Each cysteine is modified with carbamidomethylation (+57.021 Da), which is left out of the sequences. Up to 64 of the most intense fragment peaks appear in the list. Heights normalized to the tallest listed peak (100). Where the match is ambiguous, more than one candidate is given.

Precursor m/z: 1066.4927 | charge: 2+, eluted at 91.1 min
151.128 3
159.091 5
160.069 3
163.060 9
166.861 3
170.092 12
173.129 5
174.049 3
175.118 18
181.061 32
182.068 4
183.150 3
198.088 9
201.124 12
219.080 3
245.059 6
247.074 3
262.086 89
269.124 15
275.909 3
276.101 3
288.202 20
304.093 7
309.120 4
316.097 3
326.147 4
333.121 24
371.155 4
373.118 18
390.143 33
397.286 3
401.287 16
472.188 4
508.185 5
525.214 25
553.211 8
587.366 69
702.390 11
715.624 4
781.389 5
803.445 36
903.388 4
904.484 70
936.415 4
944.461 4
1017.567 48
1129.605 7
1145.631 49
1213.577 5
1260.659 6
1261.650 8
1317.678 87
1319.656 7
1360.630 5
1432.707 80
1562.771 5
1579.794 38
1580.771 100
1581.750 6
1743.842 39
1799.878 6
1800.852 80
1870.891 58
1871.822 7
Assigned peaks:
mz,ion
175.12,y(1) +R
288.20,y(2) +L
401.29,y(3) +L
587.37,y(4) +W
702.39,y(5) +D
803.45,y(6) +T
904.48,y(7) +T
1017.57,y(8) +L
1145.63,y(9) +Q
1260.66,y(10) +D
1317.68,y(11) +G
1432.71,y(12) +D
1579.79,y(13) +F
1799.88,y(15) +GY
1870.89,y(16) +A
262.09,b(2) +NM[+15.9949]
333.12,b(3) +A
390.14,b(4) +G
553.21,b(5) +Y
1562.77,y(13)-NH3
781.39,y(13)-H2O^2
198.09,b(2)-CH4SO
245.06,b(2)-NH3
269.12,b(3)-CH4SO
316.10,b(3)-NH3
326.15,b(4)-CH4SO
373.12,b(4)-NH3
525.21,a(5)
219.08,internal M[+15.9949]A
276.10,internal M[+15.9949]AG
159.09,immonium W
Suggested sequence: NM[+15.9949]AGYFDGDQLTTDWLLR
Chance of being right: 0.99
Lower-ranked matches: none
Modified residues: oxidation on M2
Chemical formula: C94H138N24O31S
Precursor mass error: +1.3 ppm
Explained intensity: 68%
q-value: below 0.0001
Source protein: Probable Xaa-Pro aminopeptidase P (SMACR_08089, A0A8S8ZKU6)
Precursor neutral mass: 2130.971 Da
Order taken from the database: N1-M2

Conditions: Biological source: Sordaria macrospora. Experimental condition: strain: R19027 (wild type); genotype: wild type; genome: PRJNA391581; material: mycelium; time: 7 days; medium: BMM liquid medium; method: trypsin digestion, pH 8. Protease: trypsin.